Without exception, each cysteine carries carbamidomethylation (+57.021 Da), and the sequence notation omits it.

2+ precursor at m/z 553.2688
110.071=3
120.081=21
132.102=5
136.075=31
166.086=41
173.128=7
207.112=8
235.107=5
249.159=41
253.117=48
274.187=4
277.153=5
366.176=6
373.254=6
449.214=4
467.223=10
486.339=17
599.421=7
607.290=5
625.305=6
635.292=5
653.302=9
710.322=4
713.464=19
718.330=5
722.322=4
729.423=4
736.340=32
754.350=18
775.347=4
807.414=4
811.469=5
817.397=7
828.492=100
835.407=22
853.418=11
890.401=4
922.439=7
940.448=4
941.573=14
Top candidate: LDHTWTVSF
Confidence: 99%
Elemental formula: C52H72N12O15
Calculated monoisotopic mass: 1104.5240 Da
Cleavages seen: 6 of 8
Protein match: Clathrin heavy chain 2 (CLTCL1, P53675)
Position in protein: 1430-1438
Order not shown by the fragments: L1-H3
Ion assignments: [(253.117, "y2"), (166.086, "y1"), (736.340, "b6-H2O"), (835.407, "b7-H2O"), (120.081, "imm(F)"), (754.350, "b6"), (853.418, "b7"), (467.223, "b4"), (653.302, "b5"), (922.439, "b8-H2O"), (366.176, "b3"), (625.305, "a5"), (635.292, "b5-H2O"), (235.107, "y2-H2O"), (449.214, "b4-H2O"), (940.448, "b8"), (110.071, "imm(H)")]
Probable co-eluting peptide: YIDNLLVRV (2+), giving y2 274.187, b2 277.153, y3 373.254, y4 486.339, y5 599.421, y6 713.464, y7 828.492, y8 941.573

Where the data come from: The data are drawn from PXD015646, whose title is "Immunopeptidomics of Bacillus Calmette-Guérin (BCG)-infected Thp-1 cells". The sample: organism: Homo sapiens infected with Mycobacterium bovis BCG; strain: THP-1; material: macrophage-like cells (PMA-differentiated); treatment: infection with BCG-GFP; extract: HLA class I-bound peptides (W6/32 immunoprecipitation); fraction: pooled odd HPLC fractions. The peptides were measured without protease digestion. Data were collected on Orbitrap Fusion Lumos.